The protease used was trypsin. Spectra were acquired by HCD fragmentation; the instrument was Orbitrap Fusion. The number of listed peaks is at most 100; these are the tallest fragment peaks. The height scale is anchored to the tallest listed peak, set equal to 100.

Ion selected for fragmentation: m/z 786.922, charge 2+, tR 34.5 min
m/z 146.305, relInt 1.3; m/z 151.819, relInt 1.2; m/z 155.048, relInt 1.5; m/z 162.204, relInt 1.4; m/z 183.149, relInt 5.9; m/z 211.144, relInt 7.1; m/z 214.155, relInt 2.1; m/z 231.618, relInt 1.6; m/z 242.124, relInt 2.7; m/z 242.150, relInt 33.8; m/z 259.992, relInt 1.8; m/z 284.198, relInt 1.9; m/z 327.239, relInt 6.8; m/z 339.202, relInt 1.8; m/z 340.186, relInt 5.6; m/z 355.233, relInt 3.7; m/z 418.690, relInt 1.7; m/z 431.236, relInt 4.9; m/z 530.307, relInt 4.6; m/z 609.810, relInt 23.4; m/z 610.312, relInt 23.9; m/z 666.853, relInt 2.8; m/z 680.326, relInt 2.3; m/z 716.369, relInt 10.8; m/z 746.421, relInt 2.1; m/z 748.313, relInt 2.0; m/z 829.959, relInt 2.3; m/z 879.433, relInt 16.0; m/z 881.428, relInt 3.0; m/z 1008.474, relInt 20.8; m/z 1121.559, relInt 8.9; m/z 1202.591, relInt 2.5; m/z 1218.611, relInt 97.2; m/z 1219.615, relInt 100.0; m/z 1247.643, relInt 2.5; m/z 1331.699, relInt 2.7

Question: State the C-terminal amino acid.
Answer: Arginine (R).

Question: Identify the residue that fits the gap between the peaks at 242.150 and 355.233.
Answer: The spacing comes out at 113.083. That corresponds to leucine or isoleucine (L/I), residue mass 113.084.

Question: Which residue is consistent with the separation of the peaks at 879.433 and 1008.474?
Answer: The observed gap, 129.041, agrees with the residue mass of glutamate (E), 129.043.

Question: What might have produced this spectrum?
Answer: AGIIPLEYGEVGQAR
Reliability: confident, 99%
Could also be: -

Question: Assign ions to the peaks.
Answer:
- 431.236: y4+
- 530.307: y5+ +V
- 716.369: y7+ +GE
- 879.433: y8+ +Y
- 1008.474: y9+ +E
- 1121.559: y10+ +L
- 1218.611: y11+ +P
- 609.810: y11++
- 1331.699: y12+ +I
- 242.150: b3+ +AGI
- 355.233: b4+ +I
- 214.155: a3+
- 327.239: a4+
- 183.149: int(IP-CO)
- 211.144: int(IP)
- 284.198: int(GII)
- 340.186: int(PLE)
- 610.312: y11++ iso1
- 1219.615: y11+ iso1

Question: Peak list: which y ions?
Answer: y4, y5, y7, y8, y9, y10, y11 and y12.

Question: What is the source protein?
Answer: Uncharacterized protein (FEAC_06900, A0A0D8FWR4), residues 237 to 251.

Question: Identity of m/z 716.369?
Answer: That's y7+ at m/z 716.369, in other words the last 7 residues (GEVGQAR), charge 1+.